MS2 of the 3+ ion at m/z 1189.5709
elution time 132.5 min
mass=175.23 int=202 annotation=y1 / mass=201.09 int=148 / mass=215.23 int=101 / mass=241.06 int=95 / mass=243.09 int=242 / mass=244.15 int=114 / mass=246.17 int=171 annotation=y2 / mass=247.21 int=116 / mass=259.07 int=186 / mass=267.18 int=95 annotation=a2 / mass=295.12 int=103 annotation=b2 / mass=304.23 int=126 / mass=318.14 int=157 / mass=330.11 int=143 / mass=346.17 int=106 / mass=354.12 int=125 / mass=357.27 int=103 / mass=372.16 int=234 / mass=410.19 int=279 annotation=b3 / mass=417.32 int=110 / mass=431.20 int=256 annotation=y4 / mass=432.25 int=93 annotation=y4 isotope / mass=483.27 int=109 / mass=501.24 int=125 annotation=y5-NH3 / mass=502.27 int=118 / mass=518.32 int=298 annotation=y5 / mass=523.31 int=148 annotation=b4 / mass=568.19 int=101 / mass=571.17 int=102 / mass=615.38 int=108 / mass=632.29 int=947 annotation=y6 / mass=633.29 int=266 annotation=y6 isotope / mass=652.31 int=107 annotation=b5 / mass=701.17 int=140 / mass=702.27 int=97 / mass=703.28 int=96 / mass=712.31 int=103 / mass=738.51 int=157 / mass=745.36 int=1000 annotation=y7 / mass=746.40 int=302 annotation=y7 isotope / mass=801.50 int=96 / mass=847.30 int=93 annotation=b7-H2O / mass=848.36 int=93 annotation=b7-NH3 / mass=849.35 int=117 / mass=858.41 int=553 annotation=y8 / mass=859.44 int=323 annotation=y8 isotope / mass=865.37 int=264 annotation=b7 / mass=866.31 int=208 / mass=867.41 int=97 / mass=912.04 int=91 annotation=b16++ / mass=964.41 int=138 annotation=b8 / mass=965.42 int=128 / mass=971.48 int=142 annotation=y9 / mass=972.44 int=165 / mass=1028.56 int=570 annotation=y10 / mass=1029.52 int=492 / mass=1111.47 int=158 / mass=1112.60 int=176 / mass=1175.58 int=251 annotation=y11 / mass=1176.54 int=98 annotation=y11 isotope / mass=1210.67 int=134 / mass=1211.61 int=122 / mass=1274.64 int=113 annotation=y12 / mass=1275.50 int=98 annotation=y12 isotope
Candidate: M[Oxidation]FDLENVVDNQTAAEELEEVVM[Oxidation]GLIINSGQAR (confidence 0.99)
PTMs: oxidation on M1 and oxidation on M22
Molecular formula: C150H244N40O56S2
Precursor error: -0.2 ppm
Intensity explained: 58%
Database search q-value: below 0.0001
Order not fixed by the main ion series: M1-F2, N6-V7, D9-E16, L17-V20, G29-Q30

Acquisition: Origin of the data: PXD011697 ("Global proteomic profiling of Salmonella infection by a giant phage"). Sample conditions: organism: Salmonella enterica serovar Typhimurium; material: cells; medium: M9CA medium with glucose. Protease used: trypsin. Instrument = Orbitrap Fusion Lumos. MS2 resolution: low (0.5 m/z tolerance).